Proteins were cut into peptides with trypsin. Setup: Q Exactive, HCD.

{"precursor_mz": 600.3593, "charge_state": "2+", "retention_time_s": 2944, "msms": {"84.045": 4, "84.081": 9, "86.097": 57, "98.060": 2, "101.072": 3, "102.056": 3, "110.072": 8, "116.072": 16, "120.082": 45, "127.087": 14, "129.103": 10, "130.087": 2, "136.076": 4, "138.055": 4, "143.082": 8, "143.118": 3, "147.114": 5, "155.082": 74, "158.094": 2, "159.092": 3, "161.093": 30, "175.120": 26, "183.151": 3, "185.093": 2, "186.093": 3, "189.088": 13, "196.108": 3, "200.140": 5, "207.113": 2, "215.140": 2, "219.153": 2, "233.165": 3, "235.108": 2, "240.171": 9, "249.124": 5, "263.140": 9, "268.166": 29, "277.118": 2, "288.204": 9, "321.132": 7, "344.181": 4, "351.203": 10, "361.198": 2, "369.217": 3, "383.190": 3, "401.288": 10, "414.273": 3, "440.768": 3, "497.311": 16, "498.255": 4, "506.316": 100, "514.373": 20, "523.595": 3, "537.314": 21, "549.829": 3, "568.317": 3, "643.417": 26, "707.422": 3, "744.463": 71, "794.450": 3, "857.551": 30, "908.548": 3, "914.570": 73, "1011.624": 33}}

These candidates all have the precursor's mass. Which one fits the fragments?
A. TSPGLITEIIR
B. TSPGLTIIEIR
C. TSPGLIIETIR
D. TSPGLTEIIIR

D, i.e. TSPGLTEIIIR.

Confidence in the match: confident
Identified fragments:
m/z 175.120: y_1
m/z 288.204: y_2
m/z 401.288: y_3
m/z 514.373: y_4
m/z 643.417: y_5
m/z 744.463: y_6
m/z 857.551: y_7
m/z 914.570: y_8
m/z 1011.624: y_9
m/z 506.316: y_9++
m/z 549.829: y_10++
m/z 189.088: b_2
m/z 158.094: y_1-NH3
m/z 497.311: y_9-H2O++
m/z 161.093: a_2
m/z 127.087: int PG-CO
m/z 155.082: int PG
m/z 185.093: int SP
m/z 215.140: int LT
m/z 268.166: int PGL
m/z 344.181: int LTE
m/z 369.217: int PGLT
m/z 498.255: int PGLTE
m/z 84.045: E-H2O immonium
m/z 86.097: L/I immonium
m/z 102.056: E immonium